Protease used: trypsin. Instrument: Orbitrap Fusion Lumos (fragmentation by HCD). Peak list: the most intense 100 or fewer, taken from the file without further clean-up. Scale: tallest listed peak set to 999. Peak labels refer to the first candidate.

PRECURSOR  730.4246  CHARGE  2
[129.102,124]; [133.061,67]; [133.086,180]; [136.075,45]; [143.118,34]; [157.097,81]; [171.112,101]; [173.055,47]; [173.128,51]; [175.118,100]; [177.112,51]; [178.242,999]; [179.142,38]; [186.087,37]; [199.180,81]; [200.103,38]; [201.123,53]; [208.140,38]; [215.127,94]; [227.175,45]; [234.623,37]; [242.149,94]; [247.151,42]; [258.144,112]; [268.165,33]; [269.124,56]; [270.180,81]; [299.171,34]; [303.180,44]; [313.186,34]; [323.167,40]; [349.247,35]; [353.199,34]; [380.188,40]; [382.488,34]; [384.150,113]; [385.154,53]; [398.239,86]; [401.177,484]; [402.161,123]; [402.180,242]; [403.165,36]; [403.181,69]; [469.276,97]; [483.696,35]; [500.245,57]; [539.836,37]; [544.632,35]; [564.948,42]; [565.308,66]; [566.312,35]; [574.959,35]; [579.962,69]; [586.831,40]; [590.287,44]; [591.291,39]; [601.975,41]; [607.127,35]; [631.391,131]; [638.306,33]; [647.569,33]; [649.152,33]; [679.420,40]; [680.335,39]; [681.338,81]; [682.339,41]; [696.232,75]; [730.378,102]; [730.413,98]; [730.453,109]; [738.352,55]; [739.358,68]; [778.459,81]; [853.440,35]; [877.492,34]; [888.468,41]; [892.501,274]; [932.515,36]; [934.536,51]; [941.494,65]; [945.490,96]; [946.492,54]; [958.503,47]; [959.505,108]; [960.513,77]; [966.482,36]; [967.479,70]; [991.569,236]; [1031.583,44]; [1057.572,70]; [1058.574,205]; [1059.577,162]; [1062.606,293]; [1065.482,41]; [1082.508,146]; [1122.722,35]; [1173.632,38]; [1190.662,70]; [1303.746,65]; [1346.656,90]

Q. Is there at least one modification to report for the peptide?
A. Yes (carbamylation on the N-terminus).

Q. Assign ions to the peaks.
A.
mz,ion
129.102,a1
157.097,b1
175.118,y1
270.180,b2
299.171,internal-QAV
313.186,internal-LQA
398.239,b3
469.276,b4
631.391,y5
778.459,y6
892.501,y7
991.569,y8
1062.606,y9
1173.632,y10-NH3
1190.662,y10
1303.746,y11

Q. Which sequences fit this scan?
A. (+43.01)-ILQAVNFPFLVR
Est. probability: 0.90

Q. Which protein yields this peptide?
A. cAMP-dependent protein kinase catalytic subunit beta (PRKACB, P22694), residues 95 to 106.

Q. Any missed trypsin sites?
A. No.

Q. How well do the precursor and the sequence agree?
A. The deviation from the calculated m/z of 730.4246 is 0.0 ppm.